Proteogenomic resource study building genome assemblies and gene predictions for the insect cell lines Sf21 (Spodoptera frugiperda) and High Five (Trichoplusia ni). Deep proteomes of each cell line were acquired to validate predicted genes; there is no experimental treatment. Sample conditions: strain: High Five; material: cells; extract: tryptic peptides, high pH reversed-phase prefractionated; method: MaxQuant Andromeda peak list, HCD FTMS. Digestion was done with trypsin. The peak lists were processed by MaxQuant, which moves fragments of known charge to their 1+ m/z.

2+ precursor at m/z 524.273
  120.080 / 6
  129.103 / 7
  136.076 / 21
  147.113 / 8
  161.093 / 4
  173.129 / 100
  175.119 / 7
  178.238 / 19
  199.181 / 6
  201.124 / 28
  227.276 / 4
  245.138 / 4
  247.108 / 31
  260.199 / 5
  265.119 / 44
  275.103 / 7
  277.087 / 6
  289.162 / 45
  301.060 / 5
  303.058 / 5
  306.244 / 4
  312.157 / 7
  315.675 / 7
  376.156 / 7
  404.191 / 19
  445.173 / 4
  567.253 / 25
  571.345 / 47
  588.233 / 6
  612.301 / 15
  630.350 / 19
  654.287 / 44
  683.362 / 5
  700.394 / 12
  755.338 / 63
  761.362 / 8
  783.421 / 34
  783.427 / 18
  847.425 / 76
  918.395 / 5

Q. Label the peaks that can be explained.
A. y1 +K (147.113), y2 +L (260.199), y5 +PDV (571.345), y6 +E (700.394), y7 +M(ox) (847.425), b2 +TV (201.124), y1-18 (129.103), y6-17 (683.362), y7-64 (783.427), a2 (173.129), internal PDV (312.157), internal VM(ox)E (376.156)

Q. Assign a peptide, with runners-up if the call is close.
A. TVM(ox)EPDVLK
Reliability: 99%

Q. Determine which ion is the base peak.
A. Peak at m/z 173.129, assigned a2: the first 2 residues (TV), charge 1+, minus CO.

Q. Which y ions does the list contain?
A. y1, y2, y5, y6 and y7.